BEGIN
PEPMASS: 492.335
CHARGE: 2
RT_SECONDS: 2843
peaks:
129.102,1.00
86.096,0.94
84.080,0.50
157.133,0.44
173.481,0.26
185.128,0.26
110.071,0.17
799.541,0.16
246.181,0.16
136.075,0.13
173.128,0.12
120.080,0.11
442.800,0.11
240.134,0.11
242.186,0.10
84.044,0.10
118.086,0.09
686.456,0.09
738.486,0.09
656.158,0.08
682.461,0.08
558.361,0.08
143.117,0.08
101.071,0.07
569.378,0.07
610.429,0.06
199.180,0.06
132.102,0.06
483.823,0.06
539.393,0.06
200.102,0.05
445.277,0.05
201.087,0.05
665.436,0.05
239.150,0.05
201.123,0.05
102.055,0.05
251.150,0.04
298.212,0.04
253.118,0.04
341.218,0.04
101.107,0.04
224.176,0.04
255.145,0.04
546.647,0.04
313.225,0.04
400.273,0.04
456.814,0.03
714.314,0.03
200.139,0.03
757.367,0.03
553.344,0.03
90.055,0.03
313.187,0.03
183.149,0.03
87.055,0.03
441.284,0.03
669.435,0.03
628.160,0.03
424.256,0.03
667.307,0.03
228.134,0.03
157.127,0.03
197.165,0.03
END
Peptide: ALLKLAQKV
Probability correct: 99%
Elemental formula: C46H86N12O11
Bonds covered: 8 of 8
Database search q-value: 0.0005
Neutral mass: 982.655 Da
Order not fixed by the main ion series: none
What each peak is: 118.086 y1 | 246.181 y2 | 445.277 y4 | 558.361 y5 | 686.456 y6 | 799.541 y7 | 400.273 y7^2 | 456.814 y8^2 | 185.128 b2 | 298.212 b3 | 539.393 b5 | 610.429 b6 | 738.486 b7 | 669.435 y6-NH3 | 157.133 a2 | 483.823 prec-NH3^2 | 313.187 int LAQ | 313.225 int KLA | 441.284 int KLAQ | 84.044 Q-NH3 immonium | 84.080 K-NH3 immonium | 86.096 L/I immonium | 101.071 Q immonium | 101.107 K immonium

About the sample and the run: Biological source: Homo sapiens. Sample conditions: run type: fraction series; strain: SK-N-MC expressing HLA-A*02:01; material: cells; health: Ewing sarcoma; treatment: interferon gamma; dose: 100 IU/mL; time: 24 h; extract: HLA class I peptides (bb7.2 immunoprecipitation); fraction: 10. No protease was used to prepare these peptides. Run on Orbitrap Fusion, fragmented with HCD.